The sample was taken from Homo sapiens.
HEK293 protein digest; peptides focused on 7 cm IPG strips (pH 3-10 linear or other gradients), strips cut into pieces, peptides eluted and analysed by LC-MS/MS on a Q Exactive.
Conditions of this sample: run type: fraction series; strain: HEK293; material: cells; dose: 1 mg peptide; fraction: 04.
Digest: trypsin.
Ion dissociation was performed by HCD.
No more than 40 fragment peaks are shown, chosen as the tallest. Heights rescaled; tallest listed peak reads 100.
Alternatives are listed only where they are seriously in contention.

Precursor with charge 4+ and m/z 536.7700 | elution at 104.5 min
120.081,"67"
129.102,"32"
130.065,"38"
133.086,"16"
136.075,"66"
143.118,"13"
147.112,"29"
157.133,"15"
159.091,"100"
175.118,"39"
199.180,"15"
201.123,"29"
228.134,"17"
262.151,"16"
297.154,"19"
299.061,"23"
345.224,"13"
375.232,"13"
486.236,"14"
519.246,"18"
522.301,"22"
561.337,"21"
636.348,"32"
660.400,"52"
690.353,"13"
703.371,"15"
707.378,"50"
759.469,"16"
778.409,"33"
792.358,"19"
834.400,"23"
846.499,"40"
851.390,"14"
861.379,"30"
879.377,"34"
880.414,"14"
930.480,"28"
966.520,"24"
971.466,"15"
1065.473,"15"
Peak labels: 175.118 y1 +R, 262.151 y2 +S, 375.232 y3 +L, 522.301 y4 +F, 636.348 y5 +N, 707.378 y6 +A, 778.409 y7 +A, 792.358 b9, 1065.473 b11 +SW, 690.353 y6-17, 703.371 y13-18^2, 861.379 b10-18, 129.102 a2, 201.123 internal LS, 120.081 immonium F, 159.091 immonium W
ID: VGSHPEGGASWLSTAANFLSR - 90%
Elemental formula: C94H142N28O30
Intensity explained: 48%
Bond coverage: 9 of 20
Measured neutral mass: 2143.051 Da